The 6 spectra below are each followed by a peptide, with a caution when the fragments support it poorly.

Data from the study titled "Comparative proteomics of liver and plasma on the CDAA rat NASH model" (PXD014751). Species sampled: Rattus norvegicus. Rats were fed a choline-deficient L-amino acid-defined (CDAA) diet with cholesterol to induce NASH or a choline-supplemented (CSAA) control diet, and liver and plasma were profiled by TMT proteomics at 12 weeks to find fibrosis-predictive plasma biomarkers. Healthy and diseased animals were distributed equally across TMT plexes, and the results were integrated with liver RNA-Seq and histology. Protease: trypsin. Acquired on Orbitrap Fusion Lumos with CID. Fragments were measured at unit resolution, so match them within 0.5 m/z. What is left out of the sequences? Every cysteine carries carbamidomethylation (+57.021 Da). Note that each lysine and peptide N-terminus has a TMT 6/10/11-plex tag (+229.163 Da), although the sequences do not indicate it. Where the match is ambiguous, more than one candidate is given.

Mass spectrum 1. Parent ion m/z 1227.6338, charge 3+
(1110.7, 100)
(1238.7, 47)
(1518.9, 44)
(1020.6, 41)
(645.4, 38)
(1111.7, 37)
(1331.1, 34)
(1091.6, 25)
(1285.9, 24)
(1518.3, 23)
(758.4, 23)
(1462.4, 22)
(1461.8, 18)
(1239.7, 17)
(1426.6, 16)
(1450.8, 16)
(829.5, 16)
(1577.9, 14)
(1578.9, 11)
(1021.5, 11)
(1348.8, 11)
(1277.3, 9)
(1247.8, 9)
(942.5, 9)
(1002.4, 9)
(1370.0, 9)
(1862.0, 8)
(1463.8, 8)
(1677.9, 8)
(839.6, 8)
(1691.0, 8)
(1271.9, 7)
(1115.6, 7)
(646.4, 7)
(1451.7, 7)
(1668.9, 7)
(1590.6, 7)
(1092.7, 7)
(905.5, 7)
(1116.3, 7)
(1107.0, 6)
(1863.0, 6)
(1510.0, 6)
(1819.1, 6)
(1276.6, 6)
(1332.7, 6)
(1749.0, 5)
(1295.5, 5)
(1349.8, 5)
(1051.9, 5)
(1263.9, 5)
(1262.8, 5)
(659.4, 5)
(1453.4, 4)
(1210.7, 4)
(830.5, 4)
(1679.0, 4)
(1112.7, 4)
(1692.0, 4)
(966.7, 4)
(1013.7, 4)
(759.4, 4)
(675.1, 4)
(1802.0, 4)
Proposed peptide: DGVGTVFDAFPDQVAIQLNDTHPALAIPELMR at M+1
Probability: 85%
Alternative assignments: DGVGTVFDAFPDQVAIQ(+0.98)LNDTHPALAIPELMR 5%; DGVGTVFDAFPDQVAIQLN(+0.98)DTHPALAIPELMR 5%
Deamidation and a 13C precursor both add about 1 Da.
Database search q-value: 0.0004
Labelled peaks (top candidate):
(1110.7, 100) [y10]
(1238.7, 47) [b10]
(1518.9, 44) [unknown]
(1020.6, 41) [b8]
(645.4, 38) [y5]
(1111.7, 37) [y10 isotope]
(1331.1, 34) [y24++]
(1091.6, 25) [b9]
(1285.9, 24) [b22++]
(1518.3, 23) [b27++]
(758.4, 23) [y6]
(1462.4, 22) [unknown]
(1461.8, 18) [y26++ or b26++]
(1239.7, 17) [b10 isotope]
(1426.6, 16) [b25++]
(1450.8, 16) [b12]
(829.5, 16) [y7]
(1577.9, 14) [y14]
(1578.9, 11) [unknown]
(1021.5, 11) [b8 isotope]
(1348.8, 11) [y12]
(1277.3, 9) [unknown]
(1247.8, 9) [y11]
(942.5, 9) [y8]
(1002.4, 9) [unknown]
(1370.0, 9) [b24++]
(1862.0, 8) [b16]
(1463.8, 8) [y13]
(1677.9, 8) [b14]
(839.6, 8) [unknown]
(1691.0, 8) [y15]
(1271.9, 7) [unknown]
(1115.6, 7) [y20++]
(646.4, 7) [y5 isotope]
(1451.7, 7) [b12 isotope]
(1668.9, 7) [unknown]
(1590.6, 7) [y29++]
(1092.7, 7) [unknown]
(905.5, 7) [b7]
(1116.3, 7) [unknown]
(1107.0, 6) [unknown]
(1863.0, 6) [b16 isotope]
(1510.0, 6) [unknown]
(1819.1, 6) [y16]
(1276.6, 6) [unknown]
(1332.7, 6) [unknown]
(1749.0, 5) [b15]
(1295.5, 5) [unknown]
(1349.8, 5) [y12 isotope]
(1051.9, 5) [unknown]
(1263.9, 5) [unknown]
(1262.8, 5) [unknown]
(659.4, 5) [b5]
(1453.4, 4) [unknown]
(1210.7, 4) [a10]
(830.5, 4) [y7 isotope]
(1679.0, 4) [unknown]
(1112.7, 4) [unknown]
(1692.0, 4) [y15 isotope]
(966.7, 4) [y17++]
(1013.7, 4) [y9]
(759.4, 4) [y6 isotope]
(675.1, 4) [y12++]
(1802.0, 4) [y16-NH3]

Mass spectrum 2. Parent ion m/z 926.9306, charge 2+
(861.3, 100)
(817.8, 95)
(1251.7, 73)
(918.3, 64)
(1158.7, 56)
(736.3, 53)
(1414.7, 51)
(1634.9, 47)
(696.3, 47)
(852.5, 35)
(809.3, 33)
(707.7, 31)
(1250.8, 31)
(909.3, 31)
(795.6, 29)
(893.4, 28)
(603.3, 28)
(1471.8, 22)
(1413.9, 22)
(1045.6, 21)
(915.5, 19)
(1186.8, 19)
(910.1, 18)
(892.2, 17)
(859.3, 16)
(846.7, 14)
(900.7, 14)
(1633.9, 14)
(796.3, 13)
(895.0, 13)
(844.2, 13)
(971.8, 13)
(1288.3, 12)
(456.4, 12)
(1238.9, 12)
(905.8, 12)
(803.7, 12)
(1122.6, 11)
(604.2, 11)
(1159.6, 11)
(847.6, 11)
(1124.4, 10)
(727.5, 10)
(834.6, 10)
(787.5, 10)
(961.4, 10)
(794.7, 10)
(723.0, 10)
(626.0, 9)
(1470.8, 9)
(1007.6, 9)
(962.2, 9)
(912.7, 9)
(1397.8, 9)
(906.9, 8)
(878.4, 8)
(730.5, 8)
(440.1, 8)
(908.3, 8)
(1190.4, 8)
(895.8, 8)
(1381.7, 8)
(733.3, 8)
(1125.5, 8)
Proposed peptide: LISWYDNEYGYSN
Probability: 90%
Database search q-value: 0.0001
Labelled peaks:
(861.3, 100) [unknown]
(817.8, 95) [unknown]
(1251.7, 73) [unknown]
(918.3, 64) [p-H2O++]
(1158.7, 56) [unknown]
(736.3, 53) [unknown]
(1414.7, 51) [unknown]
(1634.9, 47) [unknown]
(696.3, 47) [unknown]
(852.5, 35) [unknown]
(809.3, 33) [unknown]
(707.7, 31) [unknown]
(1250.8, 31) [b8]
(909.3, 31) [unknown]
(795.6, 29) [unknown]
(893.4, 28) [unknown]
(603.3, 28) [y5]
(1471.8, 22) [unknown]
(1413.9, 22) [b9]
(1045.6, 21) [unknown]
(915.5, 19) [unknown]
(1186.8, 19) [unknown]
(910.1, 18) [unknown]
(892.2, 17) [unknown]
(859.3, 16) [unknown]
(846.7, 14) [unknown]
(900.7, 14) [unknown]
(1633.9, 14) [b11]
(796.3, 13) [unknown]
(895.0, 13) [unknown]
(844.2, 13) [unknown]
(971.8, 13) [unknown]
(1288.3, 12) [unknown]
(456.4, 12) [b2]
(1238.9, 12) [unknown]
(905.8, 12) [unknown]
(803.7, 12) [unknown]
(1122.6, 11) [unknown]
(604.2, 11) [y5 isotope]
(1159.6, 11) [unknown]
(847.6, 11) [unknown]
(1124.4, 10) [y9]
(727.5, 10) [unknown]
(834.6, 10) [unknown]
(787.5, 10) [unknown]
(961.4, 10) [y8]
(794.7, 10) [unknown]
(723.0, 10) [unknown]
(626.0, 9) [unknown]
(1470.8, 9) [b10]
(1007.6, 9) [b6]
(962.2, 9) [unknown]
(912.7, 9) [unknown]
(1397.8, 9) [y11]
(906.9, 8) [unknown]
(878.4, 8) [unknown]
(730.5, 8) [unknown]
(440.1, 8) [y4]
(908.3, 8) [unknown]
(1190.4, 8) [unknown]
(895.8, 8) [unknown]
(1381.7, 8) [unknown]
(733.3, 8) [unknown]
(1125.5, 8) [y9 isotope]

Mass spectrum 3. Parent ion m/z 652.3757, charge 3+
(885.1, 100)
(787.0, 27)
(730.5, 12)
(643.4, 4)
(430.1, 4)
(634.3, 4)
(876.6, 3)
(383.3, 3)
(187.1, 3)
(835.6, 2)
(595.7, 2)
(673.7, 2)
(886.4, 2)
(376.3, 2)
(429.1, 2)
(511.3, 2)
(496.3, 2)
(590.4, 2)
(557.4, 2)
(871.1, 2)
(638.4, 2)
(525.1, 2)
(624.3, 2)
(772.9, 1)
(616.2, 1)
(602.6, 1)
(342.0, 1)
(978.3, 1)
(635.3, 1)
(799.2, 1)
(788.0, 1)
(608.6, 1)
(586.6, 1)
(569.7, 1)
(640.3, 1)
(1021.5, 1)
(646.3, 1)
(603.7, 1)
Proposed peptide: HIADLAGNPEVILPVPA
Probability: 90%
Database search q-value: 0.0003
Labelled peaks:
(885.1, 100) [b15++]
(787.0, 27) [b13++]
(730.5, 12) [b12++]
(643.4, 4) [unknown]
(430.1, 4) [unknown]
(634.3, 4) [unknown]
(876.6, 3) [unknown]
(383.3, 3) [y4]
(187.1, 3) [y2]
(835.6, 2) [b14++]
(595.7, 2) [unknown]
(673.7, 2) [b11++]
(886.4, 2) [unknown]
(376.3, 2) [unknown]
(429.1, 2) [unknown]
(511.3, 2) [unknown]
(496.3, 2) [unknown]
(590.4, 2) [unknown]
(557.4, 2) [unknown]
(871.1, 2) [unknown]
(638.4, 2) [unknown]
(525.1, 2) [unknown]
(624.3, 2) [unknown]
(772.9, 1) [unknown]
(616.2, 1) [unknown]
(602.6, 1) [unknown]
(342.0, 1) [unknown]
(978.3, 1) [unknown]
(635.3, 1) [unknown]
(799.2, 1) [unknown]
(788.0, 1) [unknown]
(608.6, 1) [unknown]
(586.6, 1) [unknown]
(569.7, 1) [unknown]
(640.3, 1) [unknown]
(1021.5, 1) [unknown]
(646.3, 1) [unknown]
(603.7, 1) [unknown]

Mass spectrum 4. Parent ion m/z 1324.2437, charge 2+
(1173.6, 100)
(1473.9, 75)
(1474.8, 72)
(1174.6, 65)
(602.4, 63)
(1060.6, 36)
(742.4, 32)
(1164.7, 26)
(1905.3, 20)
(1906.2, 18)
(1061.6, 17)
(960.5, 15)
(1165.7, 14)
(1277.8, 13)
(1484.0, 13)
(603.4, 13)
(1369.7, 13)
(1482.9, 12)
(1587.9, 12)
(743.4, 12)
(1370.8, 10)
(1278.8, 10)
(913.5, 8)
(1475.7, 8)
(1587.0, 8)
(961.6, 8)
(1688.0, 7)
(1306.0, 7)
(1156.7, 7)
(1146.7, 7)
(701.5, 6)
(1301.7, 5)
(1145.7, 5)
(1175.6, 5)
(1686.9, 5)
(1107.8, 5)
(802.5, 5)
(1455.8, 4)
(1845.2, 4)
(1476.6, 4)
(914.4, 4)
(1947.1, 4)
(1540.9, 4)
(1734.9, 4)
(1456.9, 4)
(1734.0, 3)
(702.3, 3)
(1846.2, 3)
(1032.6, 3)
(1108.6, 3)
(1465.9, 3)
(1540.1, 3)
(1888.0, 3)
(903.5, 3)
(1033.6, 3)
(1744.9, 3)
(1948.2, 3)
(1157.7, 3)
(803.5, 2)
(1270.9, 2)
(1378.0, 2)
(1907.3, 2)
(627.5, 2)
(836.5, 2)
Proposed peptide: VALNDGNFIPVLGFGTTVPEK at M+1
Probability: 45%
Alternative assignments: VALNDGN(+0.98)FIPVLGFGTTVPEK 40%; VALN(+0.98)DGNFIPVLGFGTTVPEK 10%
Deamidation and a 13C precursor both add about 1 Da.
Labelled peaks (top candidate):
(1173.6, 100) [b9]
(1473.9, 75) [y12]
(1474.8, 72) [y12 isotope]
(1174.6, 65) [b9 isotope]
(602.4, 63) [y3]
(1060.6, 36) [b8]
(742.4, 32) [b5]
(1164.7, 26) [y9]
(1905.3, 20) [y16]
(1906.2, 18) [y16 isotope]
(1061.6, 17) [b8 isotope]
(960.5, 15) [y7]
(1165.7, 14) [y9 isotope]
(1277.8, 13) [y10]
(1484.0, 13) [b12 isotope]
(603.4, 13) [y3 isotope]
(1369.7, 13) [b11]
(1482.9, 12) [b12]
(1587.9, 12) [unknown]
(743.4, 12) [b5 isotope]
(1370.8, 10) [b11 isotope]
(1278.8, 10) [y10 isotope]
(913.5, 8) [b7]
(1475.7, 8) [unknown]
(1587.0, 8) [y13]
(961.6, 8) [y7 isotope]
(1688.0, 7) [unknown]
(1306.0, 7) [unknown]
(1156.7, 7) [b9-NH3]
(1146.7, 7) [y9-H2O]
(701.5, 6) [y4]
(1301.7, 5) [unknown]
(1145.7, 5) [a9]
(1175.6, 5) [unknown]
(1686.9, 5) [b14]
(1107.8, 5) [y8]
(802.5, 5) [y5]
(1455.8, 4) [y12-H2O]
(1845.2, 4) [unknown]
(1476.6, 4) [unknown]
(914.4, 4) [b7 isotope]
(1947.1, 4) [unknown]
(1540.9, 4) [unknown]
(1734.9, 4) [y14 isotope]
(1456.9, 4) [unknown]
(1734.0, 3) [y14]
(702.3, 3) [y4 isotope]
(1846.2, 3) [unknown]
(1032.6, 3) [a8]
(1108.6, 3) [y8 isotope]
(1465.9, 3) [b12-NH3]
(1540.1, 3) [unknown]
(1888.0, 3) [y16-NH3]
(903.5, 3) [y6]
(1033.6, 3) [unknown]
(1744.9, 3) [unknown]
(1948.2, 3) [unknown]
(1157.7, 3) [b9-NH3 isotope]
(803.5, 2) [y5 isotope]
(1270.9, 2) [unknown]
(1378.0, 2) [unknown]
(1907.3, 2) [unknown]
(627.5, 2) [b4]
(836.5, 2) [unknown]

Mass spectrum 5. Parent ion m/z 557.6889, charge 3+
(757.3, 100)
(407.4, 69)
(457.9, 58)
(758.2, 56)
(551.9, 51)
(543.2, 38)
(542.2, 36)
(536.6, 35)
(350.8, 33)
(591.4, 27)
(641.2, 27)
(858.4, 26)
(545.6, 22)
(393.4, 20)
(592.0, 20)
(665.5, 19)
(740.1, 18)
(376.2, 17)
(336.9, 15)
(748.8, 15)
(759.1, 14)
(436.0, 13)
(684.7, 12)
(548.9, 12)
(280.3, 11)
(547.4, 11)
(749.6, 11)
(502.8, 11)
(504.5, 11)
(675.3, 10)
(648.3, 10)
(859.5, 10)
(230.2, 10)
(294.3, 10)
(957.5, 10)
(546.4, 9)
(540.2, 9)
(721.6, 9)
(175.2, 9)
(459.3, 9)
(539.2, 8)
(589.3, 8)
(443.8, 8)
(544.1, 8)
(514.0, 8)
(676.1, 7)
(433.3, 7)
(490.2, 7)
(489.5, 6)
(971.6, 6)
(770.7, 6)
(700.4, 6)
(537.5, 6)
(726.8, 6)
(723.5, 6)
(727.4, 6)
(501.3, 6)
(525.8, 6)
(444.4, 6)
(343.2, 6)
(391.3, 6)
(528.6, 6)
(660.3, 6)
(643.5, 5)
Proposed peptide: KLITPAVVSER
Probability: 99%
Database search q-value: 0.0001
Labelled peaks:
(757.3, 100) [y7]
(407.4, 69) [b3++]
(457.9, 58) [b4++]
(758.2, 56) [y7 isotope]
(551.9, 51) [p-H2O+++]
(543.2, 38) [y10++]
(542.2, 36) [b6++]
(536.6, 35) [unknown]
(350.8, 33) [b2++]
(591.4, 27) [b7++]
(641.2, 27) [b8++]
(858.4, 26) [y8]
(545.6, 22) [unknown]
(393.4, 20) [unknown]
(592.0, 20) [unknown]
(665.5, 19) [unknown]
(740.1, 18) [b10-H2O++]
(376.2, 17) [unknown]
(336.9, 15) [unknown]
(748.8, 15) [unknown]
(759.1, 14) [unknown]
(436.0, 13) [unknown]
(684.7, 12) [b9++]
(548.9, 12) [unknown]
(280.3, 11) [unknown]
(547.4, 11) [unknown]
(749.6, 11) [unknown]
(502.8, 11) [unknown]
(504.5, 11) [unknown]
(675.3, 10) [unknown]
(648.3, 10) [unknown]
(859.5, 10) [y8 isotope]
(230.2, 10) [unknown]
(294.3, 10) [b1++]
(957.5, 10) [unknown]
(546.4, 9) [unknown]
(540.2, 9) [unknown]
(721.6, 9) [unknown]
(175.2, 9) [y1]
(459.3, 9) [unknown]
(539.2, 8) [unknown]
(589.3, 8) [y5]
(443.8, 8) [unknown]
(544.1, 8) [unknown]
(514.0, 8) [unknown]
(676.1, 7) [unknown]
(433.3, 7) [unknown]
(490.2, 7) [y4]
(489.5, 6) [unknown]
(971.6, 6) [y9]
(770.7, 6) [unknown]
(700.4, 6) [b2]
(537.5, 6) [unknown]
(726.8, 6) [unknown]
(723.5, 6) [unknown]
(727.4, 6) [unknown]
(501.3, 6) [unknown]
(525.8, 6) [unknown]
(444.4, 6) [unknown]
(343.2, 6) [unknown]
(391.3, 6) [y3]
(528.6, 6) [unknown]
(660.3, 6) [y6]
(643.5, 5) [unknown]

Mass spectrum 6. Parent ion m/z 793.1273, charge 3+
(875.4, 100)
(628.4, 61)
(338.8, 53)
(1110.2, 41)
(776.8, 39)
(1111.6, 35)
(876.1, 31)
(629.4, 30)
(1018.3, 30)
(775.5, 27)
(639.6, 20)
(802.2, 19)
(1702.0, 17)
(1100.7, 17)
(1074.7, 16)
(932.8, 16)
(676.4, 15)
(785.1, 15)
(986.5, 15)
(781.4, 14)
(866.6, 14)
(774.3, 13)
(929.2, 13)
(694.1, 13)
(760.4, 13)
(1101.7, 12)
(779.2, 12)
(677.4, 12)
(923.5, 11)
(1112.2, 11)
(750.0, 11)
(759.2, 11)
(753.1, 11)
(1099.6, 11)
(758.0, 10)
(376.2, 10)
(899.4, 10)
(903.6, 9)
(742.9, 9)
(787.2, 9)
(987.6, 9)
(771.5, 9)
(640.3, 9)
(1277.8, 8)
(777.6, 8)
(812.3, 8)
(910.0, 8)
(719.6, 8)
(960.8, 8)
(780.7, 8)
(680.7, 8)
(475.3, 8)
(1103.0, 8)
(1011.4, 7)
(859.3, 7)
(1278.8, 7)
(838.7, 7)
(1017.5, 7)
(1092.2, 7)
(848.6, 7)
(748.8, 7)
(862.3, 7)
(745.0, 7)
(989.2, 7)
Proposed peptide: LGLDFPNLPYLIDGSRK at M+1
Probability: 95%
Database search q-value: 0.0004
Labelled peaks:
(875.4, 100) [y13++]
(628.4, 61) [b4]
(338.8, 53) [y4++]
(1110.2, 41) [unknown]
(776.8, 39) [unknown]
(1111.6, 35) [unknown]
(876.1, 31) [unknown]
(629.4, 30) [b4 isotope]
(1018.3, 30) [unknown]
(775.5, 27) [b5]
(639.6, 20) [y9++]
(802.2, 19) [unknown]
(1702.0, 17) [unknown]
(1100.7, 17) [unknown]
(1074.7, 16) [unknown]
(932.8, 16) [y14++]
(676.4, 15) [y4]
(785.1, 15) [unknown]
(986.5, 15) [b7]
(781.4, 14) [unknown]
(866.6, 14) [unknown]
(774.3, 13) [unknown]
(929.2, 13) [unknown]
(694.1, 13) [unknown]
(760.4, 13) [unknown]
(1101.7, 12) [unknown]
(779.2, 12) [unknown]
(677.4, 12) [unknown]
(923.5, 11) [b15++ or y14-H2O++]
(1112.2, 11) [unknown]
(750.0, 11) [unknown]
(759.2, 11) [unknown]
(753.1, 11) [y11++]
(1099.6, 11) [b8]
(758.0, 10) [unknown]
(376.2, 10) [y1]
(899.4, 10) [unknown]
(903.6, 9) [unknown]
(742.9, 9) [unknown]
(787.2, 9) [unknown]
(987.6, 9) [b7 isotope]
(771.5, 9) [unknown]
(640.3, 9) [unknown]
(1277.8, 8) [y9]
(777.6, 8) [unknown]
(812.3, 8) [unknown]
(910.0, 8) [unknown]
(719.6, 8) [unknown]
(960.8, 8) [unknown]
(780.7, 8) [unknown]
(680.7, 8) [b10++]
(475.3, 8) [unknown]
(1103.0, 8) [unknown]
(1011.4, 7) [unknown]
(859.3, 7) [unknown]
(1278.8, 7) [y9 isotope]
(838.7, 7) [unknown]
(1017.5, 7) [unknown]
(1092.2, 7) [unknown]
(848.6, 7) [unknown]
(748.8, 7) [unknown]
(862.3, 7) [unknown]
(745.0, 7) [unknown]
(989.2, 7) [y15++]